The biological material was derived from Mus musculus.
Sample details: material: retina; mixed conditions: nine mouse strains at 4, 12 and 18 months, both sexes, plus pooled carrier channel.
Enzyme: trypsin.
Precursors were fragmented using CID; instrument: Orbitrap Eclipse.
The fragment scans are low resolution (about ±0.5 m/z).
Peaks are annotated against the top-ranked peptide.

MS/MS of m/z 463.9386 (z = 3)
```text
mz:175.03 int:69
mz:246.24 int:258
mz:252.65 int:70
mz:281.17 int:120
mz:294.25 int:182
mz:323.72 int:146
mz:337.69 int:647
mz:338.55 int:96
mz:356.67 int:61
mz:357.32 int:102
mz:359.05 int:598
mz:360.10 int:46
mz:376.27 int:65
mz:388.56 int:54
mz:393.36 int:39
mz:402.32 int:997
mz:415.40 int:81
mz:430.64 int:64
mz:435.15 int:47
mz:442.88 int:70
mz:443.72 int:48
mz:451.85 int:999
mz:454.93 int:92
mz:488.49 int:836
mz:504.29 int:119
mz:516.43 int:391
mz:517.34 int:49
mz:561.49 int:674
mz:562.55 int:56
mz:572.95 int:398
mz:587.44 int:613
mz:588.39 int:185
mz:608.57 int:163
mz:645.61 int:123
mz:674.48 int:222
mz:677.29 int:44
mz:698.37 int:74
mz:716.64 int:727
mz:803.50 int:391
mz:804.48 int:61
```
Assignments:
175.03: y1 +R
246.24: y2 +A
488.49: y4 +EL
587.44: y5 +V
294.25: y5++
716.64: y6 +E
359.05: y6++
415.40: y7++ +L
376.27: b1 +[+304.2071]-A
504.29: b2 +Q
561.49: b3 +G
674.48: b4 +L
803.50: b5 +E
402.32: b5++
451.85: b6++ +V
516.43: b7++ +E
572.95: b8++ +L
608.57: b9++ +A
698.37: y6-H2O
393.36: b5-H2O++
442.88: b6-H2O++
562.55: b3 13C
588.39: y5 13C
804.48: b5 13C
Matches:
* [+304.2071]-AQGLEVELAR (0.99)
Monoisotopic mass: 1388.7948 Da; Measured neutral mass: 1388.794 Da; Residues the ladder does not order: none